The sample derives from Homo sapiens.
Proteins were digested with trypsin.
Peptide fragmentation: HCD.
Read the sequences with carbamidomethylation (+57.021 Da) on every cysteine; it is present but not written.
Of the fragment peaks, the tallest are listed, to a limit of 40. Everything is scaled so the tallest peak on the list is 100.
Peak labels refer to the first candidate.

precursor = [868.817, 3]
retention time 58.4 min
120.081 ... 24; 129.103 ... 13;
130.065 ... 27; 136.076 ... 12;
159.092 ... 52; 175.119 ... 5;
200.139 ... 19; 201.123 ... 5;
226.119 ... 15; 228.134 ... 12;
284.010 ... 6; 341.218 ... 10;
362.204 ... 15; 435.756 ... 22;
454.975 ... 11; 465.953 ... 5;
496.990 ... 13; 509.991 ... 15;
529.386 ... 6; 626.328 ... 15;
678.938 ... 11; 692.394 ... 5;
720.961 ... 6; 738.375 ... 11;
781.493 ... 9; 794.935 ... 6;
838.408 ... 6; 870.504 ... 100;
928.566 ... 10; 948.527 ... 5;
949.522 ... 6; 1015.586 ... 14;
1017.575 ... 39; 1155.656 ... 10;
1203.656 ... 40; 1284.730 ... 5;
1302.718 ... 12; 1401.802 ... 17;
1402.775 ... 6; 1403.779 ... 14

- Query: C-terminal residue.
  R = arginine.

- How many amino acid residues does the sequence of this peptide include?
  21 amino acid residues.

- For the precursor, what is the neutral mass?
  It is 2603.429 Da, since (m/z − 1.00728) × 3 gives that value.

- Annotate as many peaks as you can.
  870.50 is y7 | 159.09 is immonium W | 1203.66 is y9 | 1017.58 is y8 | 120.08 is immonium F | 435.76 is y7++ | 200.14 is y3-NH3++ | 1401.80 is b12 | 1015.59 is b9 | 1403.78 is y11 | 1302.72 is b11 | 928.57 is b8 | 781.49 is b7 | 529.39 is y4 | 175.12 is y1 | 1284.73 is b11-H2O | 201.12 is int TV | 692.39 is b12-H2O++

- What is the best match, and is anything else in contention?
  {"GRVIEILFSWTVWFPEDIKIR": 0.99}

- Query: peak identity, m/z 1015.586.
  m/z 1015.586: b9, the first 9 residues (GRVIEILFS), charge 1+.

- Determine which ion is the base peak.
  The peak at m/z 870.504 is y7: the last 7 residues (PEDIKIR), charge 1+.